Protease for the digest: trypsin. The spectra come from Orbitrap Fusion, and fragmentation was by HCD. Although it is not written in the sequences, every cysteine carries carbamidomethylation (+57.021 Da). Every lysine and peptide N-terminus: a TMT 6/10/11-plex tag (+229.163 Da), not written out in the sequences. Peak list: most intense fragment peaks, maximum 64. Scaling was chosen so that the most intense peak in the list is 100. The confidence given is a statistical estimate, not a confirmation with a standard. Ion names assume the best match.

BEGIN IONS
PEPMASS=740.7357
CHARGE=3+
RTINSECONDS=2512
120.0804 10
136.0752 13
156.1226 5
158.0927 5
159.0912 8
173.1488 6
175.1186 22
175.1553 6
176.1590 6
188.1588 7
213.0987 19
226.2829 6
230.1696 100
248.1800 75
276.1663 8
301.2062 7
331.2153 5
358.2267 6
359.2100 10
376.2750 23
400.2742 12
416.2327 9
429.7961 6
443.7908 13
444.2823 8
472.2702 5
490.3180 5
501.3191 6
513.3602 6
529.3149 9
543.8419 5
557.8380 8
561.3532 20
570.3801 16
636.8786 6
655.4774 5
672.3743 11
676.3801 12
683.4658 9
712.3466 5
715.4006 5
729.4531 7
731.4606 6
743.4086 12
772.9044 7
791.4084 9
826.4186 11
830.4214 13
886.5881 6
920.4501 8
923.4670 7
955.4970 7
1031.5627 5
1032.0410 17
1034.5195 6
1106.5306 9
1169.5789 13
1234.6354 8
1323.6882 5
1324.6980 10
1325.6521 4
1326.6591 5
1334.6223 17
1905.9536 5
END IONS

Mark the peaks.
y1 = 376.2750, y2 = 490.3180, y3 = 561.3532, y4 = 676.3801, y5 = 791.4084, y6 = 920.4501, y7 = 1106.5306, y9 = 1334.6223, b1 = 359.2100, b2 = 416.2327, b3 = 529.3149, b4++ = 443.7908, b6++ = 557.8380, b8++ = 715.4006, b9++ = 772.9044, b10++ = 830.4214, a1 = 331.2153, a3 = 501.3191, immonium W = 159.0912, whole tag = 230.1696

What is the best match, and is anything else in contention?
EGIKPMWEDDANK
Confidence: 99%

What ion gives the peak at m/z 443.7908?
That peak, m/z 443.7908, is b4++: the first 4 residues (EGIK), charge 2+.

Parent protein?
Eukaryotic translation initiation factor 4E type 2 (EIF4E2, O60573), residues 118 to 130.